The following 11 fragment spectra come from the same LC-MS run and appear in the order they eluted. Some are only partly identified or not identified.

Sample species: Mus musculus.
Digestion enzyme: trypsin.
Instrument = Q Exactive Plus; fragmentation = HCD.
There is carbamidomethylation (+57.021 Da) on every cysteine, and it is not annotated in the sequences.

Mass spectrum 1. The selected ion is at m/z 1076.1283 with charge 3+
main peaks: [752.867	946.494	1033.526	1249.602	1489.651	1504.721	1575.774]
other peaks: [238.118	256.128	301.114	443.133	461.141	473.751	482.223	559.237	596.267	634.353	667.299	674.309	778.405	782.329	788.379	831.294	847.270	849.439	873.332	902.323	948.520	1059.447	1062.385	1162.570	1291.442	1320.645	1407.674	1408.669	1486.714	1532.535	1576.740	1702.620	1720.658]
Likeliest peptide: GEGGCPCESGAGGDASTVAPSASESPAGSSSTLAR picked at isotope +2 [90%]
Calculated mass: 3223.3630 Da
Observed mass: 3225.363 Da (M+2 peak)
Assigned peaks: internal APS-H2O (238.118); internal APS (256.128); b4 (301.114); b5-H2O (443.133); b5 (461.141); y10++ (473.751); internal PSASES (559.237); y6 (634.353); y16++ (752.867); y8 (778.405); y17++ (788.379); b8 (847.270); y9 (849.439); y10 (946.494); y11 (1033.526); y12 (1162.570); y13 (1249.602); b14 (1291.442); y14 (1320.645); y15 (1407.674); y15 M+1 (1408.669); y16-H2O (1486.714); y16 (1504.721); b17-H2O (1532.535); y17 (1575.774); b19 (1720.658)

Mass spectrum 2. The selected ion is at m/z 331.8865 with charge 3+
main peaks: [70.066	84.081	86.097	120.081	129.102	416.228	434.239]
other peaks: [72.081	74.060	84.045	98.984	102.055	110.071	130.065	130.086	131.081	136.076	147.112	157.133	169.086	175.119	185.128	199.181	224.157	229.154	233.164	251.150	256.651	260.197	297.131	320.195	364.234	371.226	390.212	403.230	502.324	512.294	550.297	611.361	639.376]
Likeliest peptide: KLIHLEIK [60%]
Observed mass: 992.638 Da
Assigned peaks: y1++ (74.060); imm(E-H2O) (84.045); imm(K-NH3) (84.081); imm(L/I) (86.097); imm(E) (102.055); imm(H) (110.071); y1-H2O (129.102); y1-NH3 (130.086); y1 (147.112); y2 (260.197); y5++ (320.195); internal LIH (364.234); y3-H2O (371.226); y4 (502.324); y5 (639.376)

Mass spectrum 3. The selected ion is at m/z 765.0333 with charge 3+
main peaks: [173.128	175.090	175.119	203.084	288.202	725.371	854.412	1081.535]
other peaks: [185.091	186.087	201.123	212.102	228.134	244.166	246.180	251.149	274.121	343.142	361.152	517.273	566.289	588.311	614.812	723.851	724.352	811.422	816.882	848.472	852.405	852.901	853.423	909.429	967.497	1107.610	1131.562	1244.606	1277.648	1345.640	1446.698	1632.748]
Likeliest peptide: MAASLNAGETTYNLEHANDLR picked at isotope +2 [99%]
Calculated mass: 2290.0648 Da
Observed mass: 2292.078 Da (M+2 peak)
Assigned peaks: internal SL-CO (173.128); a2 (175.090); y1 (175.119); internal NA (186.087); internal SL (201.123); b2 (203.084); internal LN (228.134); b3 (274.121); y2 (288.202); b4-H2O (343.142); b4 (361.152); y4 (517.273); y5 (588.311); y12++ (723.851); y12++ M+1 (724.352); y6 (725.371); y14++ (816.882); y7 (854.412); y16++ (909.429); y8 (967.497); y9 (1081.535); y10 (1244.606); y11 (1345.640); y12 (1446.698); y14 (1632.748)

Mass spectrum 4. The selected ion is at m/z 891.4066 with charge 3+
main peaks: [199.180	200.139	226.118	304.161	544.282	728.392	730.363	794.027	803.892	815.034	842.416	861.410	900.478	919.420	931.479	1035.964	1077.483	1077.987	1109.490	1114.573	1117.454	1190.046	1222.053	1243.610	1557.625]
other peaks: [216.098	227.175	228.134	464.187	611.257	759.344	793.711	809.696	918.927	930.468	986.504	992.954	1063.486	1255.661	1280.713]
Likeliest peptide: NIPQM[Oxidation]SFDDTEREPEQTFSLNR picked at isotope +2 [85%]; or N[Deamidated]IPQM[Oxidation]SFDDTEREPEQTFSLNR picked at isotope +1 [5%]
Calculated mass: 2669.2028 Da
Observed mass: 2671.198 Da (M+2 peak)
Assigned peaks under the best match: a2 (200.139); b2 (228.134); y13++ (803.892); y20+++ (815.034); y14++ (861.410); y15++ (918.927); y17++ (1035.964); y18++ (1109.490); y20-CH4SO++ (1190.046); y20++ (1222.053)

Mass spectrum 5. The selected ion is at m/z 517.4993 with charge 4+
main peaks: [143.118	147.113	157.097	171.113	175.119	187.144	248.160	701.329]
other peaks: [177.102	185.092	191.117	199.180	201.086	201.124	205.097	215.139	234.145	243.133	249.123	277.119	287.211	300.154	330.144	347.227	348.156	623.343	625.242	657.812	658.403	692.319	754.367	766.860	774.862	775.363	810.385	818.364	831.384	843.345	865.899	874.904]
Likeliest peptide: ELSGESDELGISQDEQLSK picked at isotope +3 [65%]
Observed mass: 2065.968 Da (M+3 peak)
Assigned peaks: y1 (147.113); a2 (215.139); y2 (234.145); b2 (243.133); y3 (347.227); y14++ (774.862); y14++ M+1 (775.363)

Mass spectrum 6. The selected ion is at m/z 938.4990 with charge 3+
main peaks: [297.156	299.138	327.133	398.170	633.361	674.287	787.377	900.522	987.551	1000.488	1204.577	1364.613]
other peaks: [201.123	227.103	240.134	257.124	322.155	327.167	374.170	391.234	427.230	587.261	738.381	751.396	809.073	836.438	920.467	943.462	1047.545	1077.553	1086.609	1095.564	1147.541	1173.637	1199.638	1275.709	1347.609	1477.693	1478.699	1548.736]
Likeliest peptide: VSASPPPVTASTPAQFTSVSPAVPEFLK picked at isotope +1 [90%]
Calculated mass: 2811.4695 Da
Observed mass: 2812.475 Da (M+1 peak)
Assigned peaks: b3-H2O (240.134); internal PAQ (297.156); b4-H2O (327.167); internal PEF (374.170); internal PPPV (391.234); y5 (633.361); b9 (836.438); y8 (900.522); y9 (987.551); b12-H2O (1077.553); y10 (1086.609); b12 (1095.564); y11 (1173.637)

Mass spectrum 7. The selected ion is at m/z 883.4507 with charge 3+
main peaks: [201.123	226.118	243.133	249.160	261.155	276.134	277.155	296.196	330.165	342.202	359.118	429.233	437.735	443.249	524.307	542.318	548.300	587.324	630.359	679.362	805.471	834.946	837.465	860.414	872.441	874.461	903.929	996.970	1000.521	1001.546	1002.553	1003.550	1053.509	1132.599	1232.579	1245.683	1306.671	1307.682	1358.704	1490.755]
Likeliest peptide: LSLEVIWSPFDKDDQPSAASTVNK picked at isotope +1 [90%]
Calculated mass: 2646.3177 Da
Observed mass: 2647.330 Da (M+1 peak)
Assigned peaks: b2 (201.123); y2 (261.155); b3-H2O (296.196); internal SLE (330.165); internal LEV (342.202); internal DDQ (359.118); internal SLEV (429.233); y9++ (437.735); b4 (443.249); b5-H2O (524.307); b5 (542.318); y5 (548.300); y16++ (860.414); y9 (874.461); y17++ (903.929); y18++ (996.970); y19++ (1053.509); y12 (1232.579)

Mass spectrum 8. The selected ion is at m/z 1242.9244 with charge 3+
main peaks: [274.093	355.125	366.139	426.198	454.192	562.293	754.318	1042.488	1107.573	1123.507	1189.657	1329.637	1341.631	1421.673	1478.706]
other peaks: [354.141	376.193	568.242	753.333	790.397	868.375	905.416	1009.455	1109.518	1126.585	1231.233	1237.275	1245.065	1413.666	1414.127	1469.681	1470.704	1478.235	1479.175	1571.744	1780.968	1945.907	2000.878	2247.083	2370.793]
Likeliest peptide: QQDVNWLGQGLIQSAAANTCTQGLEHDLDSVNSR picked at isotope +1 [70%]; or QQDVNWLGQGLIQ[Deamidated]SAAANTCTQGLEHDLDSVNSR [10%]; or QQDVNWLGQGLIQSAAAN[Deamidated]TCTQGLEHDLDSVNSR [5%]
Observed mass: 3725.751 Da (M+1 peak)
Assigned peaks under the best match: b3-H2O (354.141); b3-NH3 (355.125); y3 (376.193); b4-NH3 (454.192); y5 (562.293); b5-NH3 (568.242); b6-H2O (753.333); b6-NH3 (754.318); y7 (790.397); y8 (905.416); y9 (1042.488); b10-NH3 (1109.518); y21++ (1123.507); y12 (1341.631); y27++ (1421.673); y13 (1469.681); y28++ (1478.235)

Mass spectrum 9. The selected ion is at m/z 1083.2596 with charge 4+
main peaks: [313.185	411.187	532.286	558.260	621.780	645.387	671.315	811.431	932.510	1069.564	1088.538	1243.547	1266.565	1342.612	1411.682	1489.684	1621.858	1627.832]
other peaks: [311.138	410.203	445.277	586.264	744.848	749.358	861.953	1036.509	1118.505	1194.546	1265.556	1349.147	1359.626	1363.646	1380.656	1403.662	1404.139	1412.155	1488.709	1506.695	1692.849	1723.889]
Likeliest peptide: QIADFMASTSHAVFPASSM[Oxidation]NFSMMTPINDLHTADSLNLAK picked at isotope +2 [75%]; or QIADFMASTSHAVFPASSMNFSM[Oxidation]MTPINDLHTADSLNLAK picked at isotope +2 [10%]; or QIADFMASTSHAVFPASSMNFSMM[Oxidation]TPINDLHTADSLNLAK picked at isotope +2 [5%]
Observed mass: 4329.009 Da (M+2 peak)
Assigned peaks under the best match: b3 (313.185); b4-H2O (410.203); b4-NH3 (411.187); y4 (445.277); b5-NH3 (558.260); b11-H2O++ (586.264); b12-H2O++ (621.780); y6 (645.387); b13-H2O++ (671.315); b14-H2O++ (744.848); y15++ (811.431); y16++ (861.953); y9 (932.510); y19++ (1036.509); y10 (1069.564); b12-NH3 (1243.547); b13-NH3 (1342.612); b13 (1359.626); y26++ (1411.682); b14-H2O (1488.709); b14-NH3 (1489.684); b14 (1506.695); y15 (1621.858)

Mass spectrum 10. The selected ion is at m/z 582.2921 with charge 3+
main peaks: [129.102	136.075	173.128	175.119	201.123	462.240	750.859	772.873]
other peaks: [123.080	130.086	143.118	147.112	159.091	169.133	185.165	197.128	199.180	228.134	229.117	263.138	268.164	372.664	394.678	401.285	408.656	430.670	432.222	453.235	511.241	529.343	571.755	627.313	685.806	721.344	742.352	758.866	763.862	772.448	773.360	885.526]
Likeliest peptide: TVYETLDIGWQLLR, carrying a calcium ion in place of two protons (+37.947 Da) at an undetermined site [40%]
Observed mass: 1743.854 Da
Assigned peaks: imm(Y) (136.075); imm(W) (159.091); a2 (173.128); y1 (175.119); b2 (201.123); internal VY (263.138); y3 (401.285); y8-NH3++ (511.241); y4 (529.343); y12-H2O++ (763.862); y6 (772.448); y12++ (772.873); y7 (885.526)

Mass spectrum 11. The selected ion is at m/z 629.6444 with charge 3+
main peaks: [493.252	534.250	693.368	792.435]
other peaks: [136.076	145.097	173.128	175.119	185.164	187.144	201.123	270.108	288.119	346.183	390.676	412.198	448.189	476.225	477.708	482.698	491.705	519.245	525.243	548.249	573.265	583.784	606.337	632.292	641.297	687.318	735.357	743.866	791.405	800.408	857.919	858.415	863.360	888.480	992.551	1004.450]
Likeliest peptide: ATDLLLDDSLVSLFGNR with a calcium ion in place of two protons (+37.947 Da); the site is not settled [90%]
Observed mass: 1885.911 Da
Assigned peaks: a2 (145.097); internal SL-CO (173.128); y1 (175.119); internal SL (201.123); b3-H2O (270.108); b3 (288.119); y3 (346.183); y4-NH3 (476.225); y4 (493.252); y5 (606.337); y12++ (687.318); y6 (693.368); y13-NH3++ (735.357); y13++ (743.866); y14-H2O++ (791.405); y7 (792.435); y14++ (800.408); y15++ (857.919); y15++ M+1 (858.415); y9 (992.551)